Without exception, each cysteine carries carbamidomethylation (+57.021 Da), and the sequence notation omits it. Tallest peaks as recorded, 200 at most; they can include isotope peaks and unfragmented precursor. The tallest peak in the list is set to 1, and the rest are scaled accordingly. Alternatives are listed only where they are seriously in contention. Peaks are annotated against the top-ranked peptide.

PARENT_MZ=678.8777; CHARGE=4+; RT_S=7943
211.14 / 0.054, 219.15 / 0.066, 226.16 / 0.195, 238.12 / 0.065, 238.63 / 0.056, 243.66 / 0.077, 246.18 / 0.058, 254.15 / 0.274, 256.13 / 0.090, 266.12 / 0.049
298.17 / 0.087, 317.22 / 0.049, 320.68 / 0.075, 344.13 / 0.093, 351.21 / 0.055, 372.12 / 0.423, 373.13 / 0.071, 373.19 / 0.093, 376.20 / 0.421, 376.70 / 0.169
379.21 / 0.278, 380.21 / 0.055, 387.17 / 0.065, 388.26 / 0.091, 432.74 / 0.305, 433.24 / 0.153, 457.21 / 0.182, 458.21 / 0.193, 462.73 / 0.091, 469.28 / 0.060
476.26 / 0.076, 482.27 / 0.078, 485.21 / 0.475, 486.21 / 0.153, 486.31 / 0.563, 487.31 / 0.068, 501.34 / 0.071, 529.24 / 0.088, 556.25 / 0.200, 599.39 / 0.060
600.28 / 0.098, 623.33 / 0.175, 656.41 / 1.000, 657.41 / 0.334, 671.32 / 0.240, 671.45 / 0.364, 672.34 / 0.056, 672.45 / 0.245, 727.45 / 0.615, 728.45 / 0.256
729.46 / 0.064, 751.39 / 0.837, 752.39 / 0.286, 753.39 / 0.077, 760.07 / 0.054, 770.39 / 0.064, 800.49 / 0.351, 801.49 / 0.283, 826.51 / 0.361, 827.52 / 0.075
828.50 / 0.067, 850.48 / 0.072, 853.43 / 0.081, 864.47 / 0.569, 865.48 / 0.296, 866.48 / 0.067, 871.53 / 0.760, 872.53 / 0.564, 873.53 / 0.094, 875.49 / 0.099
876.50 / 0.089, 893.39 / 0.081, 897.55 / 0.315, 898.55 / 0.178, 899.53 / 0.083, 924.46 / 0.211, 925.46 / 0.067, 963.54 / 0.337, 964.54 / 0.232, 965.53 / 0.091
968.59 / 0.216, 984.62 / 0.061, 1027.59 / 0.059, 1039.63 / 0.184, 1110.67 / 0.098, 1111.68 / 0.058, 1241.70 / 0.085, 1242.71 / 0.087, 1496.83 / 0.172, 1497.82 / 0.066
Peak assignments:
211.14,int IP
238.12,int PSA-H2O
238.63,b5 2+
243.66,y4 2+
254.15,int VPG
256.13,int PSA
266.12,b3
351.21,a4
373.19,int PFQ
376.20,b7 2+
376.70,b7 2+ 13C
379.21,b4
380.21,b4 13C
387.17,int PSAM
432.74,b8 2+
433.24,b8 2+ 13C
469.28,y4-NH3
476.26,b5
482.27,b9 2+
486.31,y4
529.24,int PSAMAA
599.39,y5
623.33,b6
656.41,y6
657.41,y6 13C
727.45,y7
728.45,y7 13C
729.46,y7 13C2
751.39,b7
752.39,b7 13C
753.39,b7 13C2
826.51,y8
827.52,y8 13C
864.47,b8
865.48,b8 13C
866.48,b8 13C2
875.49,y19 2+
897.55,y9
898.55,y9 13C
963.54,b9
964.54,b9 13C
968.59,y10
1039.63,y11
1110.67,y12
1111.68,y12 13C
1241.70,y13
1242.71,y13 13C
1496.83,y16
1497.82,y16 13C
Proposed sequence: AHGIPFQIVPGVPSAMAAAAVAGLPLTR - fairly confident, 90%
Formula: C124H202N34O32S
Monoisotopic mass: 2711.4945 Da
Precursor error: -4.7 ppm
Cleavages seen: 18 of 27
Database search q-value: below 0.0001
Protein match: uroporphyrinogen-III C-methyltransferase (Pden_2556, A1B549)
Location: 109-136
Protein's organism: Paracoccus denitrificans
Neutral mass: 2711.482 Da

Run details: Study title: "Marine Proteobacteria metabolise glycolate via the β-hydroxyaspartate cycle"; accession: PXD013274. Source species: Paracoccus denitrificans PD1222. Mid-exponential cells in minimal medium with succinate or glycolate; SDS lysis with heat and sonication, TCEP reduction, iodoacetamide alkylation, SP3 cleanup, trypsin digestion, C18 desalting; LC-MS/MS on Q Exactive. Recorded for this sample: strain: PD1222; material: cells; time: mid-exponential phase; extract: SDS lysate, tryptic peptides (SP3). Digest: trypsin. Measurements were performed with Q Exactive as the instrument.